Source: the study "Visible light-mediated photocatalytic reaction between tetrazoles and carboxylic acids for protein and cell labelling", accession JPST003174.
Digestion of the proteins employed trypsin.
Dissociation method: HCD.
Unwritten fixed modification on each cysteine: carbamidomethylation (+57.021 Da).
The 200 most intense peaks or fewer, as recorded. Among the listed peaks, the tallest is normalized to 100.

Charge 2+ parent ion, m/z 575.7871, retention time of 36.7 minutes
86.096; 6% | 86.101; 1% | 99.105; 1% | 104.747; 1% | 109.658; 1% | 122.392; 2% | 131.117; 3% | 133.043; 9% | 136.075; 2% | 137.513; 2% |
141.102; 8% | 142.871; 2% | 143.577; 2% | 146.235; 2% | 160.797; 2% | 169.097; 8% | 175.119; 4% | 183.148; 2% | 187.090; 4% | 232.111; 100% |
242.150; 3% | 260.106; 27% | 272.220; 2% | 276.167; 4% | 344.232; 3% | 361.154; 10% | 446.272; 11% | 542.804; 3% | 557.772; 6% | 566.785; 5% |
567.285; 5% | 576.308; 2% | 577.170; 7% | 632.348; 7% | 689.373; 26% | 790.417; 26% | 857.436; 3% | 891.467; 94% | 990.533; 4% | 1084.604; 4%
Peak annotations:
m/z 86.096: Imm-L/I
m/z 133.043: a1
m/z 175.119: y1
m/z 232.111: a2
m/z 260.106: b2
m/z 276.167: y2
m/z 361.154: b3
m/z 446.272: y4
m/z 566.785: parent-H2O++
m/z 567.285: parent-H2O++ iso1
m/z 632.348: y5
m/z 689.373: y6
m/z 790.417: y7
m/z 891.467: y8
m/z 990.533: y9
Best candidate: CVTTGWGLTR - 99%
Modifications: only the fixed ones
Chemical formula: C49H79N15O15S
Mass error: -0.4 ppm
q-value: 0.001
Cleavage: one end was not made by the enzyme
Order taken from the database: G7-L8